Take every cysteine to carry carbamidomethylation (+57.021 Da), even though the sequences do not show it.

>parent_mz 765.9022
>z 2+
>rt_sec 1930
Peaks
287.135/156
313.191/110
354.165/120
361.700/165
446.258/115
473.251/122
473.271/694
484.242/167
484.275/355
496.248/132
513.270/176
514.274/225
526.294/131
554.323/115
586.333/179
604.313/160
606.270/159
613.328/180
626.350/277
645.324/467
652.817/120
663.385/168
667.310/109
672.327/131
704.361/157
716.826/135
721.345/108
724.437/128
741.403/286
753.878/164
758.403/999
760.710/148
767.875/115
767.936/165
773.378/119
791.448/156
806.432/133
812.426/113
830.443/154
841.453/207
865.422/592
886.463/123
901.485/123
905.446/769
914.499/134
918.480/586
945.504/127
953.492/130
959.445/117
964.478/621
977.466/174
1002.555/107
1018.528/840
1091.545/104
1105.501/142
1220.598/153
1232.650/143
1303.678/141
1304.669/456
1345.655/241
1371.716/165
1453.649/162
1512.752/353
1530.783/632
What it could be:
1. GDINLLM(ox)LGDPGTAK: 0.90
Mods: oxidation on M7; Molecular formula: C65H111N17O23S; Monoisotopic mass: 1529.7759 Da; Matched intensity: 34%; Bonds covered: 5 of 14; Source protein: DNA replication licensing factor MCM5 (Mcm5, P49718); Location: 373-387; Stretches of unproven order: G1-L5, G9-D10, P11-K15
Ions assigned:
- 473.271: y5
- 496.248: b5-NH3
- 513.270: b5
- 626.350: b6
- 645.324: y7
- 758.403: y8
- 773.378: b7
- 886.463: b8
- 905.446: y9
- 1018.528: y10
- 1530.783: precursor

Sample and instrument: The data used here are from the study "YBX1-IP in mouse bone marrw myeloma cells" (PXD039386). The sample was prepared from Mus musculus. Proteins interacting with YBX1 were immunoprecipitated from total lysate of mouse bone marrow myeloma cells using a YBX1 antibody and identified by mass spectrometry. The sample: material: bone marrow myeloma cells; treatment: immunoprecipitation with anti-YBX1 antibody; extract: YBX1 immunoprecipitate, in-gel trypsin digest. Enzymatic digestion was performed using trypsin. Fragment spectra were generated by CID and measured on Q Exactive HF.